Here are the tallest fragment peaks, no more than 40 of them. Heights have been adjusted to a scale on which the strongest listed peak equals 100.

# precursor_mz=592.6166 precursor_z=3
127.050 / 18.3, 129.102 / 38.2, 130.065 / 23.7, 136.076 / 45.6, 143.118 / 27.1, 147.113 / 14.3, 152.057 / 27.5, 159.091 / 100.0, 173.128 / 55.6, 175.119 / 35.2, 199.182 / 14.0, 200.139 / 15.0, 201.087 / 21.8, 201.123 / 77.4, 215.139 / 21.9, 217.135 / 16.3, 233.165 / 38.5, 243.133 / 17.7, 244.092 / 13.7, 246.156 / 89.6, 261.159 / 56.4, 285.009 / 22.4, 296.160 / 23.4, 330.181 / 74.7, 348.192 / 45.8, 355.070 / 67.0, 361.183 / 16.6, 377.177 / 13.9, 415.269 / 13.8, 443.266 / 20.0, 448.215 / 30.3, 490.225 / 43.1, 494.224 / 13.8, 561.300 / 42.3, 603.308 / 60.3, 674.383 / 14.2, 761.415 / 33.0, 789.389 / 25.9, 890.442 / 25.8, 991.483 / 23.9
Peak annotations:
175.12 → y1
246.16 → y2
361.18 → y3
490.23 → y4
603.31 → y5
789.39 → y6
890.44 → y7
991.48 → y8
159.09 → immonium W
Candidates, best first:
#1 [Carbamidomethyl]-DTFNHLTTWLEDAR (prob. 55%)
#2 DTFNH[Carbamidomethyl]LTTWLEDAR (prob. 10%)
The fragments leave the site open.
Observed mass: 1774.828 Da

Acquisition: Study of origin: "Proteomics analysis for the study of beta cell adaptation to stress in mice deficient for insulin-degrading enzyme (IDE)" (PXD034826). Organism of origin: Mus musculus. Recorded for this sample: strain: NOD; material: pancreatic islets. Digestion was done with trypsin. These spectra were measured on timsTOF. Note that fragments of known charge are reported as if singly charged.